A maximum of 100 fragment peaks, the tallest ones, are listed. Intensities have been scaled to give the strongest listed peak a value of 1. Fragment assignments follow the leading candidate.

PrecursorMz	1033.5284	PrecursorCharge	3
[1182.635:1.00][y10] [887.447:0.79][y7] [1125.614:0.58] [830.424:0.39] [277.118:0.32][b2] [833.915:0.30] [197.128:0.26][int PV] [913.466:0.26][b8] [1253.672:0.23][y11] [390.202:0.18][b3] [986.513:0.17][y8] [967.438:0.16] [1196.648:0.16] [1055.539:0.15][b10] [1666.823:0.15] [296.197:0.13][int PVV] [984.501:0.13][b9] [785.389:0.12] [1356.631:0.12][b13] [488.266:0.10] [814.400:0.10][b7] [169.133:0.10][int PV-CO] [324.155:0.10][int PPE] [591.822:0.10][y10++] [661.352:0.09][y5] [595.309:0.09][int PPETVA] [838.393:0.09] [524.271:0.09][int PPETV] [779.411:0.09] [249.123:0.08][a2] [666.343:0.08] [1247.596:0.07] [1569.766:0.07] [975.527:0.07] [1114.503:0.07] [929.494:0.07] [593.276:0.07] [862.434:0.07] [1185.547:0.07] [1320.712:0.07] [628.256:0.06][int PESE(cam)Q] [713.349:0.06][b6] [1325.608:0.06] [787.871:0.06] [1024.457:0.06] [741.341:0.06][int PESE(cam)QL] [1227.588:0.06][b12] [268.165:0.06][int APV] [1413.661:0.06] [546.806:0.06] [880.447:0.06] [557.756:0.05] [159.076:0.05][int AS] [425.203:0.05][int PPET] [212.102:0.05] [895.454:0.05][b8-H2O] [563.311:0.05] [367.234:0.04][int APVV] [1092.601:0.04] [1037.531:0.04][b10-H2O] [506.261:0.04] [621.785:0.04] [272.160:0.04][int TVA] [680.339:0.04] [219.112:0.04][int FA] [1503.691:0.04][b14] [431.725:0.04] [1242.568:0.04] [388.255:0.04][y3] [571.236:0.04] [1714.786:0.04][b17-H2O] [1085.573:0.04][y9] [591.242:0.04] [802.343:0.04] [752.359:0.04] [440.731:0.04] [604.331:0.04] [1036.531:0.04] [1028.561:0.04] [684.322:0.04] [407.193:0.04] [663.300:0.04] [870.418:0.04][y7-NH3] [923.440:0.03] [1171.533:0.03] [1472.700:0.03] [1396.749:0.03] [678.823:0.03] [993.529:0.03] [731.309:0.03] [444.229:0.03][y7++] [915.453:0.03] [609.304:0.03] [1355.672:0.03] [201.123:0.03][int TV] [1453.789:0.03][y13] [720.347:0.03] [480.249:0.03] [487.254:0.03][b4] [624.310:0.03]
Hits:
- FELPPETVAAGDEFAASLAPVVPESE(cam)QLK [55%]
- FELPPETVAAGDEFAASLAPVVPE(cam)SEQLK [20%]
Localization is not certain.
Observed mass: 3097.563 Da

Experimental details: The sample was obtained from Arabidopsis thaliana. Purified TPLATE complex crosslinked with DSSO in solution, reduced, alkylated, Trypsin/LysC digested; nanoLC on 50 cm μPAC C18 column, Orbitrap Fusion Lumos data-dependent acquisition with stepped HCD. Digestion was done with trypsin.